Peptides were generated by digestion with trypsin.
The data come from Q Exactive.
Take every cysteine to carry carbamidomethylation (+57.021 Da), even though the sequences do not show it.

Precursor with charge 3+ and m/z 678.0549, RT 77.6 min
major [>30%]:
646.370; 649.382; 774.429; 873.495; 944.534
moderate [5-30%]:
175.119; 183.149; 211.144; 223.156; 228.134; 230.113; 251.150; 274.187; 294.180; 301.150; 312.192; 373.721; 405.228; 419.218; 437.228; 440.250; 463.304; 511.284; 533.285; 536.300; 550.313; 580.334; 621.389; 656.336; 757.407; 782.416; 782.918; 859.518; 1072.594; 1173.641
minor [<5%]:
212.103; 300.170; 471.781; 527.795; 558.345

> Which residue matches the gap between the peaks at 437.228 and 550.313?
A residue mass of 113.084, that of leucine or isoleucine (L/I), matches the observed gap of 113.085.

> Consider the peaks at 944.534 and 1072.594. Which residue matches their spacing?
They sit 128.060 apart, and that matches glutamine (Q) (residue mass 128.059).

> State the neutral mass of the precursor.
2031.143 Da. Working: subtract the proton mass 1.00728 from the m/z, then multiply by 3.

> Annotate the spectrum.
175.119,y1
183.149,PI-CO internal
211.144,PI internal
212.103,TQ-H2O internal
223.156,a2
228.134,VQ internal
230.113,TQ internal
251.150,b2
274.187,y2
294.180,PIT-H2O internal
300.170,LW internal
301.150,TQA internal
312.192,PIT internal
373.721,b6 2+
405.228,y3
419.218,b3-H2O
437.228,b3
440.250,PITQ internal
471.781,b8-H2O 2+
511.284,PITQA internal
533.285,y4
536.300,b9-NH3 2+
550.313,b4
580.334,b10 2+
621.389,a5
646.370,y5
649.382,b5
757.407,y6-NH3
774.429,y6
859.518,b7
873.495,y7
944.534,y8
1072.594,y9
1173.641,y10

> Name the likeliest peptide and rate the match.
1. HLWLVPITQAVQLQMVR: firm, 99%

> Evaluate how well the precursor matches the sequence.
The theoretical m/z is 678.0557, which gives an error of -1.1 ppm.

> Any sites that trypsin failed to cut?
It has none.